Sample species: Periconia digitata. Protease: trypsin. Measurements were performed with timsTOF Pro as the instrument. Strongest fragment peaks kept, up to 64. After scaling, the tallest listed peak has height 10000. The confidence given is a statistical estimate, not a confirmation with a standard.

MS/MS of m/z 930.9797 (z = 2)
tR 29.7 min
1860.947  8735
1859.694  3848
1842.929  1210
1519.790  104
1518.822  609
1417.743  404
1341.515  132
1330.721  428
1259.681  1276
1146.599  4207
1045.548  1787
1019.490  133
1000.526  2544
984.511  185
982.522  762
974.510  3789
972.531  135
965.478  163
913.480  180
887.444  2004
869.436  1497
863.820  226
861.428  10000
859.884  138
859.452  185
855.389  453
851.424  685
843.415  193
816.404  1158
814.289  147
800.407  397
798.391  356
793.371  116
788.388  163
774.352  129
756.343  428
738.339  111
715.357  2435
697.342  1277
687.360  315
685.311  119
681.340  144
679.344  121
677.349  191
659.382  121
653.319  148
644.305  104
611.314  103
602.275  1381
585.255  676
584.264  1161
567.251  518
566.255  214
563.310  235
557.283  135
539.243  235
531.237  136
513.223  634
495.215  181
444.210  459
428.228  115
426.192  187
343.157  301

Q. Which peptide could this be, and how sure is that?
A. ENVTSAITALPSNESSLK - 99%

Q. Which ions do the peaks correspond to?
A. {"343.16": "b3", "426.19": "b4-18", "444.21": "b4", "513.22": "b5-18", "531.24": "b5", "563.31": "y5", "584.26": "b6-18", "585.26": "b6-17", "602.28": "b6", "677.35": "y6", "687.36": "a7", "697.34": "b7-18", "715.36": "b7", "798.39": "b8-18", "816.40": "b8", "843.42": "y8-18", "859.45": "a9", "861.43": "y8", "869.44": "b9-18", "887.44": "b9", "972.53": "a10", "974.51": "y9", "982.52": "b10-18", "1000.53": "b10", "1045.55": "y10", "1146.60": "y11", "1259.68": "y12", "1330.72": "y13", "1417.74": "y14", "1518.82": "y15", "1860.95": "prec"}

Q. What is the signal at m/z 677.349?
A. Assignment for m/z 677.349: y6, i.e. the last 6 residues (NESSLK), charge 1+.

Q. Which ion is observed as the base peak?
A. m/z 861.428 is y8: the last 8 residues (PSNESSLK), charge 1+.

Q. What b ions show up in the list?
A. b3, b4, b5, b6, b7, b8, b9 and b10.

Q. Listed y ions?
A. y5, y6, y8, y9, y10, y11, y12, y13, y14 and y15.